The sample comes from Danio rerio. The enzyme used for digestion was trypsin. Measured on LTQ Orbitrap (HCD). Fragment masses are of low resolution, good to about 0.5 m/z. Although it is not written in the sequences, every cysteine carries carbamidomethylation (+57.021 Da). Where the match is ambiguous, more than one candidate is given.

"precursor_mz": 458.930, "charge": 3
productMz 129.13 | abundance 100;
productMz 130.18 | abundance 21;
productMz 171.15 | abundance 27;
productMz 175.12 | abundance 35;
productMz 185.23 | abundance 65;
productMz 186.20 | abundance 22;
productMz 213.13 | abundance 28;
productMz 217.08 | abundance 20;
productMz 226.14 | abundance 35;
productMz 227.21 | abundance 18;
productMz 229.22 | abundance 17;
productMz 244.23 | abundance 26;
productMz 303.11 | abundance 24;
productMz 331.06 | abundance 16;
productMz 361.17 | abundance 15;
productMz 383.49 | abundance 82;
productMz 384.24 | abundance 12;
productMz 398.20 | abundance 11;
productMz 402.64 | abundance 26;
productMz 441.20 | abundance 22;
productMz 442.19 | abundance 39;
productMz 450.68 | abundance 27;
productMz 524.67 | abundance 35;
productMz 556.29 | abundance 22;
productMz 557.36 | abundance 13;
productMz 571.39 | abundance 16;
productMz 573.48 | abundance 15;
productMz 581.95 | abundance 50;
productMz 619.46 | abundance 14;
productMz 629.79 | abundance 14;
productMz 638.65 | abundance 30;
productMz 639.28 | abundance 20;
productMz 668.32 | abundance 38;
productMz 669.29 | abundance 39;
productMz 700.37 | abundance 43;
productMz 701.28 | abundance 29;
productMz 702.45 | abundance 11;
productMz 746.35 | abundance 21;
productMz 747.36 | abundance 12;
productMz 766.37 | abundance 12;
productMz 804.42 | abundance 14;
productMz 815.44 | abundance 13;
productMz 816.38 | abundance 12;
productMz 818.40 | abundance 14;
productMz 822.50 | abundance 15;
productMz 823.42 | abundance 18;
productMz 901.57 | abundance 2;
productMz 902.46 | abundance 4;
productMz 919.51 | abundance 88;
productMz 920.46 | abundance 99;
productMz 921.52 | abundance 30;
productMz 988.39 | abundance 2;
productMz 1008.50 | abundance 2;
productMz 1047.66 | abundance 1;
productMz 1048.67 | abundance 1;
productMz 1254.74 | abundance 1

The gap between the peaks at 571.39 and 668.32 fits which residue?
Taking the difference yields 96.93, in agreement with proline (P), residue mass 97.05.

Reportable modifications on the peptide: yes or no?
Modifications to report: none.

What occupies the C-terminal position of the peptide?
R (arginine).

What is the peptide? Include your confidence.
* VLDKPGPPEGPLR [0.99]

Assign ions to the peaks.
ion	m/z
y1+	175.12
y4+	442.19
y5+	571.39
y6+	668.32
y7++	383.49
y8+	822.50
y9+	919.51
y10+	1047.66
y10++	524.67
y11++	581.95
y12++	638.65
b2+	213.13
b8+	804.42
y9-NH3+	902.46
a2+	185.23
b8++ or y8-H2O++	402.64
y12-NH3++ or y12-H2O++	629.79
y10+ isotope	1048.67

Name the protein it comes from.
Titin isoform X1 (ttn.1, A0AC58GHJ4), residues 18059 to 18071.